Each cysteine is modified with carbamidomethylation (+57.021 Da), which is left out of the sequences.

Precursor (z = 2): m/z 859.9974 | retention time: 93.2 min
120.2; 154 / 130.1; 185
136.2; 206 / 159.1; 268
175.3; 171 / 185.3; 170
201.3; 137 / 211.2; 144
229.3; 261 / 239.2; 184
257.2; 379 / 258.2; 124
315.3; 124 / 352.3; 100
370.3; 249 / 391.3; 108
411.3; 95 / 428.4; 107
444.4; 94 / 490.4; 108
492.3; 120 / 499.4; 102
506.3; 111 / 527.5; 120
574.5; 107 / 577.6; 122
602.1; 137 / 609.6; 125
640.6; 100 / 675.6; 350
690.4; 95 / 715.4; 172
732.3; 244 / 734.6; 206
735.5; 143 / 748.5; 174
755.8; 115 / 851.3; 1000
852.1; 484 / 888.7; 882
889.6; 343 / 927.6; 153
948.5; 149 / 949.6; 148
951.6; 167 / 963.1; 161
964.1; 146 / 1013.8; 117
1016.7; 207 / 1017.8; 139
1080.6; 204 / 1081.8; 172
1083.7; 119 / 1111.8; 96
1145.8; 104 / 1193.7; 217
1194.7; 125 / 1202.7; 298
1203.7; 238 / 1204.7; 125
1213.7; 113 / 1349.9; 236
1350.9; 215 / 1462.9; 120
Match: (ac)-TLLFGEKPVTVFGIR (confidence 75%)
Observed mass: 1717.980 Da
Assigned peaks: 851.3 [p-H2O++], 888.7 [y8], 257.2 [b2], 675.6 [y12++], 889.6 [y8 isotope], 1202.7 [y11], 229.3 [a2], 370.3 [b3], 732.3 [y13++], 1203.7 [y11 isotope], 1349.9 [y12], 1350.9 [y12 isotope], 1016.7 [y9], 239.2 [b2-H2O], 175.3 [y1], 120.2 [F immonium], 1017.8 [y9 isotope], 602.1 [y11++], 492.3 [y4], 1462.9 [y13], 574.5 [b5], 1145.8 [y10], 499.4 [b4-H2O], 352.3 [b3-H2O], 1111.8 [b10-NH3]

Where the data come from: The specimen is from Arabidopsis thaliana. Recorded for this sample: material: seedlings; time: 10 days old. Peptides were produced with trypsin as the protease. Measured on Orbitrap Fusion. Fragment tolerance: 0.5 m/z.